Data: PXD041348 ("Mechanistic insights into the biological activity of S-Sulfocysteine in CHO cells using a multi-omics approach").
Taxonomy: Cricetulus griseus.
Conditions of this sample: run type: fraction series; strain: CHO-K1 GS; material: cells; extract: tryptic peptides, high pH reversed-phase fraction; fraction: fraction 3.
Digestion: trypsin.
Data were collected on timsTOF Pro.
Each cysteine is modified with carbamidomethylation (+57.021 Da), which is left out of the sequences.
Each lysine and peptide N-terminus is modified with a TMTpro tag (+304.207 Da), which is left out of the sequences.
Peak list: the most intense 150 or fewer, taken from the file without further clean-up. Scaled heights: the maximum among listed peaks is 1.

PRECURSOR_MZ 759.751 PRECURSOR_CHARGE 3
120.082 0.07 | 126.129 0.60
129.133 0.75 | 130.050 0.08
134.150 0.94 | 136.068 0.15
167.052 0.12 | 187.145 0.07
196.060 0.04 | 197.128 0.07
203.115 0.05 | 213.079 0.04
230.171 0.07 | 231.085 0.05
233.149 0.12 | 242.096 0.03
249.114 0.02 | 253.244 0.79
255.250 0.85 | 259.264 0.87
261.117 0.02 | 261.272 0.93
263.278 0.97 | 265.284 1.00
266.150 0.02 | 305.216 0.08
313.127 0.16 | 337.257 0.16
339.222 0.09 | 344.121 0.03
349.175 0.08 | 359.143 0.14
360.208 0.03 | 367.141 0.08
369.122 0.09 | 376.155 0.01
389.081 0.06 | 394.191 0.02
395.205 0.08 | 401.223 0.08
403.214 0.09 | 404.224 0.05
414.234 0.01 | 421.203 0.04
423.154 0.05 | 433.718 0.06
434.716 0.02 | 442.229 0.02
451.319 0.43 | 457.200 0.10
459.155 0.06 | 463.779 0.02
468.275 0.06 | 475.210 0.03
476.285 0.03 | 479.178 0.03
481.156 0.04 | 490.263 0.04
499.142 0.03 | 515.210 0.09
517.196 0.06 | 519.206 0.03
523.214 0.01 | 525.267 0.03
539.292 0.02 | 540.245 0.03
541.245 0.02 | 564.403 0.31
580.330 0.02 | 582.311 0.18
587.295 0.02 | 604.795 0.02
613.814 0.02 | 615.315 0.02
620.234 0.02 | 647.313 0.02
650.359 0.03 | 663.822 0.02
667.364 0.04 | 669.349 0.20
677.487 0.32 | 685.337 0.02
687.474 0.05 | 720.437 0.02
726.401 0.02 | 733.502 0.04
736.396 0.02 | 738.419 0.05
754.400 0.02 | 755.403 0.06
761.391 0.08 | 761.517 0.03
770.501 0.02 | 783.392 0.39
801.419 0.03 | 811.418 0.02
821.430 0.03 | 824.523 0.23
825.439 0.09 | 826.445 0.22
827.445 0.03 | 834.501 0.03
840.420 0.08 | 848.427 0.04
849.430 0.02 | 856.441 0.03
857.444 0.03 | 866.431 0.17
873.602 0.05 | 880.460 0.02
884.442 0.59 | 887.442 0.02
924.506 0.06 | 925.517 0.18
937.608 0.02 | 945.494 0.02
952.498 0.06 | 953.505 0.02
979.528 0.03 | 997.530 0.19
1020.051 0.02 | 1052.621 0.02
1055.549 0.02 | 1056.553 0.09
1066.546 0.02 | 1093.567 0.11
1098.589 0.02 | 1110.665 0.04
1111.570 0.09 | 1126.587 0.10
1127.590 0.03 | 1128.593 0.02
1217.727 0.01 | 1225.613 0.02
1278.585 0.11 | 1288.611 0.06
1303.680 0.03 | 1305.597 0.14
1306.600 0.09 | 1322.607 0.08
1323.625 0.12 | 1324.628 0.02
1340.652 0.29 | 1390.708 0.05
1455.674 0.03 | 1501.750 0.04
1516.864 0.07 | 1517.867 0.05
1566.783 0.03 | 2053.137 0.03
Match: YNSNTLNNDIM[Oxidation]LIK [0.99]
Formula: C87[13C]14H167N21[15N]4O31S
Share of listed intensity explained: 36%
Protein match: Serine protease 1 (PRSS1, P00760)
Organism: Bos taurus
Termini: one end was not made by the enzyme
Fragment annotation:
y1+ 451.319
y2+ 564.403
y3+ 677.487
y4+ 824.523
y5+ 937.608
y6+ 1052.621
b1+ 468.275
b3+ 669.349
b4+ 783.392
b5+ 884.442
b6+ 997.530
b7+ 1111.570
b8+ 1225.613
b9+ 1340.652
y5-CH4SO+ 873.602
b5-H2O+ 866.431
b6-H2O+ 979.528
b7-H2O+ 1093.567
b9-NH3+ 1323.625
a4+ 755.403
a5+ 856.441
parent-CH4SO+++ 738.419
internal NND 344.121
internal DIM[Oxidation] 376.155
internal LNND 457.200
tag ion 305.216
tag reporter 126.129
tag reporter 129.133
tag reporter 134.150
a5+ M+1 857.444
b9-NH3+ M+1 1324.628